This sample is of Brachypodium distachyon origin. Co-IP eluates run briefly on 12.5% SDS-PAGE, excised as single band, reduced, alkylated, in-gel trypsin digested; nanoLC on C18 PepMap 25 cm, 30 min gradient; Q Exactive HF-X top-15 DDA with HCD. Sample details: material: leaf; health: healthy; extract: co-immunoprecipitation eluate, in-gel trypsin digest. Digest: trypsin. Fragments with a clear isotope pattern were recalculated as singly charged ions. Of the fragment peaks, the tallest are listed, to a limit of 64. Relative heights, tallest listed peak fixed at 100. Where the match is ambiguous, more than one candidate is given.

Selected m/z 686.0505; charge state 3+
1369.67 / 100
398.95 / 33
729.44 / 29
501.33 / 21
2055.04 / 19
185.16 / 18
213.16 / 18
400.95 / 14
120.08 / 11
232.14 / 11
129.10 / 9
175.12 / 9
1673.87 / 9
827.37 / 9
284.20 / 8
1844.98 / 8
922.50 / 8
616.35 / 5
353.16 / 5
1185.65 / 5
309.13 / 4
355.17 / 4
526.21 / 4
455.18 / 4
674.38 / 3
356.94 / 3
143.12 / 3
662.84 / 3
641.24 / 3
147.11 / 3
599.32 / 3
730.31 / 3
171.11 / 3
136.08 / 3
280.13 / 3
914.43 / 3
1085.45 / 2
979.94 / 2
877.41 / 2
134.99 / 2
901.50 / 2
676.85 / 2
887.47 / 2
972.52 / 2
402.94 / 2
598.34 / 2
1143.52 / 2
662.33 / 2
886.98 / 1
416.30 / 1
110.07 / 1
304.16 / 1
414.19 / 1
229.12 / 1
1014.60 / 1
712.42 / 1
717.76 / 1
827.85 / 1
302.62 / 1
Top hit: IVAVGTDSKGNINIEELRK
Certainty: 99%
PTMs: none | Monoisotopic mass: 2055.1324 Da | Backbone bonds with an ion: 9 of 18 | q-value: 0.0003 | Protein's organism: Brachypodium distachyon
Explained peaks:
147.11	y1
416.30	y3
674.38	y5
901.50	y7
1014.60	y8
1185.65	y10
1673.87	y15
886.98	y16²⁺
922.50	y17²⁺
213.16	b2
284.20	b3
129.10	y1-H2O
185.16	a2